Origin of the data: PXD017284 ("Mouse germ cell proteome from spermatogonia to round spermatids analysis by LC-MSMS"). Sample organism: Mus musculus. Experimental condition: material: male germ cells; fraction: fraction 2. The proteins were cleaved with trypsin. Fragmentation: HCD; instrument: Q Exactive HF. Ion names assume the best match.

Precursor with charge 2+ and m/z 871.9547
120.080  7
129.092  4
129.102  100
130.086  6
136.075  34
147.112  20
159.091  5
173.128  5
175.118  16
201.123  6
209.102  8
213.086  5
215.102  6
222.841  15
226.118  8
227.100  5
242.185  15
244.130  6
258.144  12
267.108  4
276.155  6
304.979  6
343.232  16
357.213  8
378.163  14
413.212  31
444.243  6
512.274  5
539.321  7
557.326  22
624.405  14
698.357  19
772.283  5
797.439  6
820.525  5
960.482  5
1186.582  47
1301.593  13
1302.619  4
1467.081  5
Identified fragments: y1+ +K (147.112), y2+ +E (276.155), y3+ +H (413.212), y4+ +V (512.274), y5+ +W (698.357), y6+ +V (797.439), y7+ +Y (960.482), y9+ +PE (1186.582), y10+ +D (1301.593), b2+ +LS (201.123), b5+ +LKD (557.326), y1-H2O+ (129.102), y1-NH3+ (130.086), y2-H2O+ (258.144), b5-H2O+ (539.321), a2+ (173.128), internal-DP (213.086), internal-PE (227.100), internal-LK (242.185), internal-KD (244.130), internal-HE (267.108), internal-LKD (357.213), internal-SLKD (444.243), imm(Y) (136.075), imm(W) (159.091)
Candidate: LSLKDPEYVWVHEK
Reliability: 0.99
Chemical formula: C82H123N19O23
Monoisotopic mass: 1741.9039 Da
Precursor mass error: -5.2 ppm
Matched intensity: 75%
From protein: Probable ATP-dependent RNA helicase DDX10 (Ddx10, Q80Y44)
Organism: Mus musculus
Neutral mass: 1741.895 Da
Probably mixed in: DVYVDSKDPVPALPVK (2+), giving b2+ (215.102), y3+ (343.232), b3+ (378.163), y6+ (624.405), y8+ (820.525)